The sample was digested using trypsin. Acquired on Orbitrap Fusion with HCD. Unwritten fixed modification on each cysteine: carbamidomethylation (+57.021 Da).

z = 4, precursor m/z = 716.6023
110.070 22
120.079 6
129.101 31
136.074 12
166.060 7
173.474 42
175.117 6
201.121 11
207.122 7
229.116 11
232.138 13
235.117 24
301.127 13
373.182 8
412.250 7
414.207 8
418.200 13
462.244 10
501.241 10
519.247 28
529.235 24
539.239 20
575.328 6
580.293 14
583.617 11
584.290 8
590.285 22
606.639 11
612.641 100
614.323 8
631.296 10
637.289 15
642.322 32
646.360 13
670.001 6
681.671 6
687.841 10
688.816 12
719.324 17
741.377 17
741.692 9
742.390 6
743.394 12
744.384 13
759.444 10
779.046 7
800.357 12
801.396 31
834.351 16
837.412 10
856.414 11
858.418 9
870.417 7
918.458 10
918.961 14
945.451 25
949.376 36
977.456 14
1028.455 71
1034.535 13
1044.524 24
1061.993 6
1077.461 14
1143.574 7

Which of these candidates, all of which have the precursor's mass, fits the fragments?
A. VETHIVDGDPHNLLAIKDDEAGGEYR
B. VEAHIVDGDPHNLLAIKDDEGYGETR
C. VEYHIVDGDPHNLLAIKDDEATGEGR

Option C. Matching the b and y ions to the spectrum gives 3 for A, 4 for B and 25 for C.

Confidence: firm
Annotated peaks: 110.070 Imm-H; 136.074 Imm-Y; 175.117 y1; 201.121 a2; 207.122 internal-PH-CO; 229.116 b2; 232.138 y2; 235.117 internal-PH; 301.127 internal-YH; 412.250 internal-NLLA; 414.207 internal-YHI; 418.200 y4; 462.244 internal-PHNL; 501.241 y5-H2O; 519.247 y5; 529.235 b4; 539.239 y10^2; 575.328 internal-PHNLL; 580.293 y16^3; 590.285 y6; 612.641 y17^3; 614.323 a5; 631.296 y12^2; 642.322 b5; 646.360 internal-PHNLLA; 687.841 y13^2; 719.324 y7; 744.384 y14^2; 779.046 y22^3; 801.396 y15^2; 834.351 y8; 837.412 b15^2; 856.414 b7; 918.458 y17^2; 918.961 y17^2 13C; 949.376 y9; 1028.455 b9; 1061.993 y20^2; 1077.461 y10